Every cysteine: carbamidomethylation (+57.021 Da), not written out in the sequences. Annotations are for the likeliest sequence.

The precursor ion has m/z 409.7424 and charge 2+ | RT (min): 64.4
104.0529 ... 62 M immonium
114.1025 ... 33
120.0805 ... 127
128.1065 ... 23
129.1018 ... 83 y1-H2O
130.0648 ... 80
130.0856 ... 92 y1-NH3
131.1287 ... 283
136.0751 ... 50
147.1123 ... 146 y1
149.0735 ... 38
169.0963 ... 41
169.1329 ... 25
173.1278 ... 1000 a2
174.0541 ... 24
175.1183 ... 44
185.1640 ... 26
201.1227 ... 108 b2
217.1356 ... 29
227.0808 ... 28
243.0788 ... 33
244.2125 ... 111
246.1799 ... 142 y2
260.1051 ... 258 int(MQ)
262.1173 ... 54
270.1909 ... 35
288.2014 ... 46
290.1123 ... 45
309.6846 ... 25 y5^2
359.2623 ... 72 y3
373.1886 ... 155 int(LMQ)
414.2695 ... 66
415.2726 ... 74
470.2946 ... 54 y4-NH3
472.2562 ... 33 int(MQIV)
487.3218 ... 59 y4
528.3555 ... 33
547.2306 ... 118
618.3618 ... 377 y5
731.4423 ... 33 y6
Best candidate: SLMQIVK (secure, 99%)
PTMs: none; Chemical formula: C36H67N9O10S; Theoretical neutral mass: 817.4732 Da; Precursor error: -3.6 ppm; Intensity explained: 65%; Backbone bonds with an ion: 6 of 6; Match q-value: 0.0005; Observed mass: 817.470 Da; Order not fixed by the main ion series: none

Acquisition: The study asks how loss of mitochondrial tRNA and ribosomal protein genes has reshaped the mitochondrial translation machinery, by comparing proteomes of purified mitochondria, purified chloroplasts and total leaf tissue across flowering plants with different mitochondrial gene content. Two biological replicates were taken per species and sample type. This subset holds the Arabidopsis thaliana purified chloroplast replicates. Experimental condition: organism: Arabidopsis thaliana; strain: Col-0; material: purified chloroplasts from rosette leaves; time: about 9 weeks after sowing; medium: potting mix, short day (10 h light); extract: PreOmics iST lysis, S-trap tryptic digest. Protease for the digest: trypsin. Acquired on Q Exactive HF with HCD.